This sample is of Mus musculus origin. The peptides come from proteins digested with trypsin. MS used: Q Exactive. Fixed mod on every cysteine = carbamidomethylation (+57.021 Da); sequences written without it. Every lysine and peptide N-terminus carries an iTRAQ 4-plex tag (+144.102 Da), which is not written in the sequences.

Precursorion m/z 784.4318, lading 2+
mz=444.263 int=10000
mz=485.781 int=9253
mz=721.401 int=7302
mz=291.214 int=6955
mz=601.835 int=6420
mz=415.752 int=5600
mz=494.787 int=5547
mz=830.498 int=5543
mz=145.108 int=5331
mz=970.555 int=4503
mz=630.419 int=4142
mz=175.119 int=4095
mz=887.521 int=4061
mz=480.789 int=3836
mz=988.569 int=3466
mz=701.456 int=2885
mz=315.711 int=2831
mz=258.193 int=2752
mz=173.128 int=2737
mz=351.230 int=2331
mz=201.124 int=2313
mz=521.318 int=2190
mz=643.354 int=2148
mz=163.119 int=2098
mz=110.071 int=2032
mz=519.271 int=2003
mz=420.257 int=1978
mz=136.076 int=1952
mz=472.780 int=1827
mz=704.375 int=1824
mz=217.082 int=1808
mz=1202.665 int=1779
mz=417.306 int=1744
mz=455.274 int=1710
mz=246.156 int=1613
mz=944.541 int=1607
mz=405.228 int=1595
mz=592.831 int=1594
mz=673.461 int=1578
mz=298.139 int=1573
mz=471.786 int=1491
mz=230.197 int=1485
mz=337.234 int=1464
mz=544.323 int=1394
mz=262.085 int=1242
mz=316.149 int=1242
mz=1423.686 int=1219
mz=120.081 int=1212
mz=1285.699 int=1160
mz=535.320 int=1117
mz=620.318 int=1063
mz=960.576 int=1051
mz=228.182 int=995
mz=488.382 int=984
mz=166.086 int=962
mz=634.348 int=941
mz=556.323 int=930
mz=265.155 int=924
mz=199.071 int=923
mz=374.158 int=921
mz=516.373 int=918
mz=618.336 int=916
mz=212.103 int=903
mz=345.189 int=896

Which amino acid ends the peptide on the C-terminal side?
Phenylalanine, symbol F.

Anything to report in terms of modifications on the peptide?
None.

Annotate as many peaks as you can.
[(120.081, "immonium F"), (145.108, "intact tag"), (166.086, "y1"), (173.128, "TV-CO internal"), (199.071, "DT-H2O internal"), (201.124, "TV internal"), (217.082, "DT internal"), (265.155, "y2"), (298.139, "TVD-H2O internal"), (316.149, "TVD internal"), (417.306, "b1"), (444.263, "b6++"), (485.781, "b7-H2O++"), (488.382, "a2"), (494.787, "b7++"), (516.373, "b2"), (535.320, "b8-H2O++"), (544.323, "b8++"), (592.831, "b9-H2O++"), (601.835, "b9++"), (630.419, "b3"), (643.354, "b10-H2O++"), (673.461, "a4"), (701.456, "b4"), (830.498, "b5"), (887.521, "b6"), (960.576, "a7"), (970.555, "b7-H2O"), (988.569, "b7"), (1202.665, "b9"), (1285.699, "b10-H2O")]

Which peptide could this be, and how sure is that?
KVNAEGTVDTVF
Posterior probability: 0.99
Not ruled out: none close

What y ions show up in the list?
y1 and y2.

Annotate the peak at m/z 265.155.
Peak at m/z 265.155, assigned y2: the last 2 residues (VF), charge 1+.

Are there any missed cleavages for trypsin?
1, on the C-terminal side of K1.

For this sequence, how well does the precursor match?
The m/z should be 784.4321 in theory, so the error is -0.4 ppm.